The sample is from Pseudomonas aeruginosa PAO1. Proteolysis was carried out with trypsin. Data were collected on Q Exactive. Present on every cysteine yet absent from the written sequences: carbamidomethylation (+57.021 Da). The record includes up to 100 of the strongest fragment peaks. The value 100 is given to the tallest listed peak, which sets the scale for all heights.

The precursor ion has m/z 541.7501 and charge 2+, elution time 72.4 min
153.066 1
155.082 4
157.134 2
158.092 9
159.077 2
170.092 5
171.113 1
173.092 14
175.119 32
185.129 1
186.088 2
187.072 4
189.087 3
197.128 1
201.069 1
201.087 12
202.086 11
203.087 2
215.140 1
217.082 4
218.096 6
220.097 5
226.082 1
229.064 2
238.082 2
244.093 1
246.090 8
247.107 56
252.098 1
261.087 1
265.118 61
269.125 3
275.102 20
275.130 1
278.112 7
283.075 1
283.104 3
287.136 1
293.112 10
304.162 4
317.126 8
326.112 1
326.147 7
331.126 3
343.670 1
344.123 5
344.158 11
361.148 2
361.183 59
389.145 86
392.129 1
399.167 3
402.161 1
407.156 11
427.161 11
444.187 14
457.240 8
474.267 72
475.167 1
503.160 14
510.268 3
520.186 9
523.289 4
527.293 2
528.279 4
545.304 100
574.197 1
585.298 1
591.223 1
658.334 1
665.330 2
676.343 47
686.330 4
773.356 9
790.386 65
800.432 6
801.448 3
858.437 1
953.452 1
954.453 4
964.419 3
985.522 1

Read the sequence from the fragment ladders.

Neutral precursor mass: 1081.486 Da, from m/z 541.7501 at charge 2+.

Start at 19.018 (water plus a proton) and follow the y series from the C-terminus:
y1 175.119: +156.101 = R
y2 304.162: +129.043 = E
y3 361.183: +57.021 = G
y4 474.267: +113.084 = L/I
y5 545.304: +71.037 = A
y6 676.343: +131.039 = M
y7 790.386: +114.043 = N
y8 953.452: +163.066 = Y
The gap from the last y ion to the whole peptide (MH+) is 129.04, which corresponds to E

The b ladder begins at 1.007 (a proton) and is read from the N-terminus:
b2 293.112: +292.105 = possibly E + Y (order not shown)
b3 407.156: +114.044 = N

EYNMALGER matches; calculated mass 1081.486 Da. The ladders do not distinguish L from I.

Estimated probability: 0.99
Identified fragments:
  157.134 AL-CO internal
  158.092 y1-NH3
  159.077 GE-CO internal
  171.113 LG internal
  175.119 y1
  185.129 AL internal
  187.072 GE internal
  218.096 NM-CO internal
  246.090 NM internal
  265.118 a2
  275.102 b2-H2O
  278.112 YN internal
  287.136 y2-NH3
  293.112 b2
  304.162 y2
  317.126 NMA internal
  344.158 y3-NH3
  361.183 y3
  389.145 b3-H2O
  407.156 b3
  457.240 y4-NH3
  474.267 y4
  520.186 b4-H2O
  527.293 y5-H2O
  528.279 y5-NH3
  545.304 y5
  591.223 b5-H2O
  658.334 y6-H2O
  676.343 y6
  773.356 y7-NH3
  790.386 y7
  953.452 y8